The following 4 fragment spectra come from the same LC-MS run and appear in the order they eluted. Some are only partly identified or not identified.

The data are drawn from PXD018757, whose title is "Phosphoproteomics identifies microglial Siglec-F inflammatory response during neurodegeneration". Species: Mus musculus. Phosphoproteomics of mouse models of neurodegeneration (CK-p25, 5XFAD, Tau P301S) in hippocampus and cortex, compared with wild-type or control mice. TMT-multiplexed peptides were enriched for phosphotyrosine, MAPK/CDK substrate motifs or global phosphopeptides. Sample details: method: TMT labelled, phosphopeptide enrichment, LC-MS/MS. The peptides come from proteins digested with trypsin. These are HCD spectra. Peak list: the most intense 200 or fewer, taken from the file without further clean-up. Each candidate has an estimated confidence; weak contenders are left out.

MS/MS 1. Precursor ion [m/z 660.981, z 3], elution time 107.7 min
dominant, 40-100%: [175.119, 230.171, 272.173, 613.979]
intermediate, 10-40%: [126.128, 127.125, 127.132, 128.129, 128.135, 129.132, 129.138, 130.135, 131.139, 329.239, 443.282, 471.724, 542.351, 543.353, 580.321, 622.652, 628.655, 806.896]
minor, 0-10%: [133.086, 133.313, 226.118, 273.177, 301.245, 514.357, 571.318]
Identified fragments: no ion series assigned
Possible sequences: not identified
Observed mass: 1979.921 Da

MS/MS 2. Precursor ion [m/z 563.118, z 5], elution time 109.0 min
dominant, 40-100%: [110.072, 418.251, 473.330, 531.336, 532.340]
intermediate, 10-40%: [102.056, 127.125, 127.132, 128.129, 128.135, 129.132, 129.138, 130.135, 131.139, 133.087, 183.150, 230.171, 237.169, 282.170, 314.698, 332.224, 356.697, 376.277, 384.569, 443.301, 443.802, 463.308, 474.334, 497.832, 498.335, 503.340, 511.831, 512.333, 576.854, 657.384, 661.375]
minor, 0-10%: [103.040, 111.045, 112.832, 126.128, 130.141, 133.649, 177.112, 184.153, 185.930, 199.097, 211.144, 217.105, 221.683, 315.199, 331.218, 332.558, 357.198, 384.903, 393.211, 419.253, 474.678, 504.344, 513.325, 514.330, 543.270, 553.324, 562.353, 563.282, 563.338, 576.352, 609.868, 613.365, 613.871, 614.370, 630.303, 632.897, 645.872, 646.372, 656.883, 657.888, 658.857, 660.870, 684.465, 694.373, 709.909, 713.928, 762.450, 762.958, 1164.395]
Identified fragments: no ion series assigned
Possible sequences: unidentified
Observed mass: 2810.554 Da

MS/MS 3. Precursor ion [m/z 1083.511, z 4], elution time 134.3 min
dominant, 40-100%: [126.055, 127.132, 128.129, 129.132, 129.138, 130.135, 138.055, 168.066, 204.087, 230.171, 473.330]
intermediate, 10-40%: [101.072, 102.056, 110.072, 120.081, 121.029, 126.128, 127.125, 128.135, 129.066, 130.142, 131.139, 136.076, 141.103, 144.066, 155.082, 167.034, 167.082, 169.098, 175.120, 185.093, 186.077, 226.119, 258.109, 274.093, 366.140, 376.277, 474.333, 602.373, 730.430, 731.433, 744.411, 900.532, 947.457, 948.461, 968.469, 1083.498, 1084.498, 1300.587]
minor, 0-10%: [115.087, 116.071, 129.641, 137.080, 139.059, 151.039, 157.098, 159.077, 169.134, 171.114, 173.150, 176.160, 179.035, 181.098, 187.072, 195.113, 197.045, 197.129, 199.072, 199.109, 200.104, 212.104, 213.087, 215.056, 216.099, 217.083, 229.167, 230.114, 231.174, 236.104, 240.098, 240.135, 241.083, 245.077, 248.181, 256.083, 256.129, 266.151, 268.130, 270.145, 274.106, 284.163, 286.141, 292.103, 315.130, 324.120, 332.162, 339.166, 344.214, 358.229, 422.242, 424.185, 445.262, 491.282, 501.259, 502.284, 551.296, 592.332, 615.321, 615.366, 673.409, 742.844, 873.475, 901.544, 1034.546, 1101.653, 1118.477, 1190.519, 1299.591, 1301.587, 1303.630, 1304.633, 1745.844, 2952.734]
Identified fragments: no ion series assigned
Possible sequences: unidentified
Observed mass: 4330.015 Da

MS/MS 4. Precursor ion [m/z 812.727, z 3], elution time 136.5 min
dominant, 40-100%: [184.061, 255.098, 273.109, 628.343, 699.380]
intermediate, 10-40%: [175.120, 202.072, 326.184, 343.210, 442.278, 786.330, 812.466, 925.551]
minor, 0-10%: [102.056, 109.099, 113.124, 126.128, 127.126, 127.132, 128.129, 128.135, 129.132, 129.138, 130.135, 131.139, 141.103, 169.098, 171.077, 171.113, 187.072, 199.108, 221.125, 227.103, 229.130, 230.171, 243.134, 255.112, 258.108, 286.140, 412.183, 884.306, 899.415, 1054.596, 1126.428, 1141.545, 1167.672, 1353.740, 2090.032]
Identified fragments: no ion series assigned
Possible sequences: none found
Observed mass: 2435.159 Da